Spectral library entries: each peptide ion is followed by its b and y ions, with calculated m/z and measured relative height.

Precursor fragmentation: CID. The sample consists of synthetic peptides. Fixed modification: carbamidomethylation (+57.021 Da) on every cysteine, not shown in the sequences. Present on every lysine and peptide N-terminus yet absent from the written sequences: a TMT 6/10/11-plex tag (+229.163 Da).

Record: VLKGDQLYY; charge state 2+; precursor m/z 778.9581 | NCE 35
329.239 6 b1+
345.145 2 y2+
428.805 2 b4++
442.323 3 b2+
486.318 100 b5++
550.347 49 b6++
586.287 2 y4+
606.889 87 b7++
688.421 93 b8++
701.314 1 y5+
799.581 3 b3+
856.602 1 b4+
971.629 14 b5+
1099.688 3 b6+
1115.593 5 y7+
1212.772 3 b7+
1228.677 8 y8+

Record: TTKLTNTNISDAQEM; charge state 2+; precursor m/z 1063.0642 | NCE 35
609.877 3 b7++
666.898 26 b8++
680.256 2 y6+
723.440 25 b9++
766.956 12 b10++
789.523 6 b3+
793.340 1 y7+
824.470 100 b11++
859.988 30 b12++
902.608 6 b4+
907.383 1 y8+
924.017 55 b13++
988.539 69 b14++
1003.655 6 b5+
1117.698 6 b6+
1218.746 3 b7+
1332.789 6 b8+
1445.873 11 b9+
1532.905 3 b10+
1647.932 3 b11+
1718.969 3 b12+

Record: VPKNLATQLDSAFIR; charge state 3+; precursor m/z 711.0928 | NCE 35
329.239 16 b1+
392.278 2 b3++
435.271 3 y3+
449.300 8 b4++
475.259 2 y8++
505.842 11 b5++
506.309 6 y4+
541.360 13 b6++
591.884 11 b7++
593.341 40 y5+
655.913 19 b8++
769.969 52 b10++
813.485 7 b11++
821.452 8 y7+
849.004 14 b12++
853.494 2 y13++
902.020 100 y14++
922.538 14 b13++
949.510 4 y8+
979.080 10 b14++
1050.558 10 y9+
1081.713 1 b6+
1121.595 6 y10+
1234.679 1 y11+
1348.722 1 y12+

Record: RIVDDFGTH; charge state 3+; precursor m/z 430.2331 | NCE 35
156.077 16 y1+
257.124 2 y2+
299.716 2 b3++
314.146 2 y3+
357.229 23 b4++
386.271 8 b1+
414.742 100 b5++
461.214 12 y4+
488.277 4 b6++
516.787 16 b7++
567.311 60 b8++
576.241 12 y5+
691.268 2 y6+

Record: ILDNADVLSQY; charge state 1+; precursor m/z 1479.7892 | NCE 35
456.338 4 b2+
571.365 41 b3+
685.408 14 b4+
756.445 15 b5+
871.472 100 b6+
970.541 80 b7+
1083.625 82 b8+
1137.542 2 y10+
1170.657 32 b9+
1298.715 49 b10+